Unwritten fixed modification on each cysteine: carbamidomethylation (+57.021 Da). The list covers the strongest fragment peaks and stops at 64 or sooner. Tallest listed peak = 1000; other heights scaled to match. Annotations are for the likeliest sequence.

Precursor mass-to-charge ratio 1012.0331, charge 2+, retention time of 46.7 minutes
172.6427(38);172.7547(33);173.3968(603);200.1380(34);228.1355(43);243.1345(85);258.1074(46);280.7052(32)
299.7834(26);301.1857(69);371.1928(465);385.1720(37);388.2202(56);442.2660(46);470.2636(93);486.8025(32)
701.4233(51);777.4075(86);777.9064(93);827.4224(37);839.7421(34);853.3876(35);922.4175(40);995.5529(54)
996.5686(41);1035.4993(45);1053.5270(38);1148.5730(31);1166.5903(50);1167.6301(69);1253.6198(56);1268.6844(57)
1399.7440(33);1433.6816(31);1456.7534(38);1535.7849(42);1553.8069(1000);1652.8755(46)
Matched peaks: [(1553.8069, "y15"), (371.1928, "b3"), (777.9064, "y15 2+ 13C"), (470.2636, "b4"), (777.4075, "y15 2+"), (243.1345, "b2"), (301.1857, "y3"), (1167.6301, "y11"), (1268.6844, "y12"), (388.2202, "y4"), (995.5529, "y9"), (701.4233, "y7"), (1652.8755, "y16"), (258.1074, "internal EQ"), (442.2660, "a4"), (228.1355, "internal QV"), (1535.7849, "y15-H2O"), (1456.7534, "y14"), (200.1380, "internal QV-CO"), (1399.7440, "y13")]
Proposed sequence: LEQVPGMTTAFFSILSPGK (prob. 99%)
Mods: none
Calculated mass: 2022.0496 Da
Cleavages seen: 11 of 18
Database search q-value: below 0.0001
Neutral mass: 2022.052 Da
Order taken from the database: L1-E2, T9-A10, S13-L15, P17-K19

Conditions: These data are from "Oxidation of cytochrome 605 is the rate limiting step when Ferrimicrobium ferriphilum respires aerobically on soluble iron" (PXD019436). The sample comes from Ferrimicrobium acidiphilum DSM 19497. Experimental condition: run type: fraction series; strain: DSM 19497; material: cells; fraction: basic reverse phase fraction 07. Cleavage enzyme: trypsin. The measurements used Orbitrap Fusion as the mass spectrometer and HCD for fragmentation.